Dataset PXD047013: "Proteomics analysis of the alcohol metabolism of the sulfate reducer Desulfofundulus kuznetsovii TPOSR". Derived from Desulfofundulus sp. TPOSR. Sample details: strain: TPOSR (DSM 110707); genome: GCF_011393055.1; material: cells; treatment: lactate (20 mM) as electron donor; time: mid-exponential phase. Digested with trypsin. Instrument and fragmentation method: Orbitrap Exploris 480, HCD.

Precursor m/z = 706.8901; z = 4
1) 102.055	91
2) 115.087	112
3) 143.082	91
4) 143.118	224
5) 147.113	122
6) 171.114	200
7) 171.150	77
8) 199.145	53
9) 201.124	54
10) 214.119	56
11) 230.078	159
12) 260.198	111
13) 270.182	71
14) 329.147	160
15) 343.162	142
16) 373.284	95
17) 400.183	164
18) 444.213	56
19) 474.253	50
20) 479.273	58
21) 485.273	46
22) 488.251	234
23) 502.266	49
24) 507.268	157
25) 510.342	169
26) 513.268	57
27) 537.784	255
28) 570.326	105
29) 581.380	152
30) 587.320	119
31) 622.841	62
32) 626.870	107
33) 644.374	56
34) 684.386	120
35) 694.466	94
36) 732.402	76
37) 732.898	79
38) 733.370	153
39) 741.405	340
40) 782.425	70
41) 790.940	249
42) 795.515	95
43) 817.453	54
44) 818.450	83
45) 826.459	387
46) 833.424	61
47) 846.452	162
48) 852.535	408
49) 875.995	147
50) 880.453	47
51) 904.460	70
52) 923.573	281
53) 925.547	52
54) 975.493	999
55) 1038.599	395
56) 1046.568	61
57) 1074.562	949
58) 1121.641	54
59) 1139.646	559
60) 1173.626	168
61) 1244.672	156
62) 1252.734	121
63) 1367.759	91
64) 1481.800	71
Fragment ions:
y1: 147.113
y2: 260.198
y3: 373.284
y4: 510.342
y5: 581.380
y6: 694.466
y7: 795.515
y8: 852.535
y9: 923.573
y10: 1038.599
y11: 1139.646
y11++: 570.326
y12: 1252.734
y12++: 626.870
y13: 1367.759
y13++: 684.386
y14: 1481.800
y14++: 741.405
y15++: 790.940
y16++: 826.459
y17++: 875.995
b2: 143.082
b5: 507.268
b7: 733.370
b8: 846.452
b9: 975.493
b9++: 488.251
b10: 1074.562
b10++: 537.784
b11: 1173.626
b11++: 587.320
b12: 1244.672
b12++: 622.841
y11-H2O: 1121.641
y14-H2O++: 732.402
y14-NH3++: 732.898
y15-NH3++: 782.425
y16-H2O++: 817.453
a2: 115.087
a5: 479.273
a10: 1046.568
int VA-CO: 143.118
int VA: 171.114
int VV-CO: 171.150
int VV: 199.145
int VN: 214.119
int ND: 230.078
int VVA: 270.182
int VND: 329.147
int NDL: 343.162
int AVND: 400.183
int NDLT: 444.213
immonium E: 102.055
Best match: AALNHPELEVVAVNDLTDAGTLAHLLK
Probability: 99%
Runners-up: none
Modifications: none
Precursor error: +6.4 ppm
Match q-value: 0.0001
Measured neutral mass: 2823.531 Da